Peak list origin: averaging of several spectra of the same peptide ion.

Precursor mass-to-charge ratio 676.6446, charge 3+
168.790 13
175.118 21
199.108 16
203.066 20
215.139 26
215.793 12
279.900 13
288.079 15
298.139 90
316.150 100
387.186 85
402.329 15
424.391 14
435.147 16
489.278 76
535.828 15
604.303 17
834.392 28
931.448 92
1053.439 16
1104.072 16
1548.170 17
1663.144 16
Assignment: DSLAIFGN[+0.9840]DYPTEDGTGVR, probability 90%
Bonds covered: 8 of 18; Source protein: UDP-glucose 4-epimerase (galE, P09147)
Fragment assignments: 316.150 is b3, 931.448 is y9, 298.139 is b3-H2O, 387.186 is b4, 489.278 is y5, 834.392 is y8, 175.118 is y1, 203.066 is b2, 604.303 is y6, 199.108 is PT internal, 435.147 is FGN[+0.9840]D internal, 288.079 is GN[+0.9840]D internal

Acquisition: organism=Escherichia coli. Fragment ions were generated by HCD.